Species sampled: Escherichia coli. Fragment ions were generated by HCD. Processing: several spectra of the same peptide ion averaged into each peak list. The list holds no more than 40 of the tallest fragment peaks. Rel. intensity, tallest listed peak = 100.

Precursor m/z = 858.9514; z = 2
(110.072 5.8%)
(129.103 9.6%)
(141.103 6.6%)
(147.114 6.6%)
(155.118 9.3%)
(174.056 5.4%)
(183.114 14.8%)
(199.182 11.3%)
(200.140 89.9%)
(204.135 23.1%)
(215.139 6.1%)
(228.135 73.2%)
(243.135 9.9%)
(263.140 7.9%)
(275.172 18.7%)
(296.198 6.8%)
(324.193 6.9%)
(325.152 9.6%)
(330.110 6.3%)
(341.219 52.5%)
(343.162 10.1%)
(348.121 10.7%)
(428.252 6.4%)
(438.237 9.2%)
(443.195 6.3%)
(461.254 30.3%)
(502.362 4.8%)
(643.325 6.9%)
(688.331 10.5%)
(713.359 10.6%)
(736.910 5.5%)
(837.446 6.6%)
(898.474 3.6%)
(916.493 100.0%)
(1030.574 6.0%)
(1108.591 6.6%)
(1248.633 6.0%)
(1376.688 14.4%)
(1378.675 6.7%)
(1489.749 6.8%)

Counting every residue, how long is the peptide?
Residue count: 15.

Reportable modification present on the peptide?
Yes. To be listed: dioxidation on E4.

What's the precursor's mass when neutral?
It comes to 1715.888 Da, via (m/z − 1.00728) × 2.

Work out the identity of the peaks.
147.114  y(1) +K
204.135  y(2) +G
275.172  y(3) +A
461.254  y(4) +W
916.493  y(9)
1376.688  y(12) +E(diox)WL
228.135  b(2) +NL
341.219  b(3) +I
688.331  b(5) +E(diox)W
898.474  b(7) +LP
129.103  y(1)-H2O
324.193  b(3)-NH3
200.140  a(2)
215.139  int. TI
330.110  int. E(diox)W-H2O
343.162  int. PGST
348.121  int. E(diox)W

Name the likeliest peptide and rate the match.
NLIE(diox)WLPGSTIWAGK
Assignment confidence: secure, 99%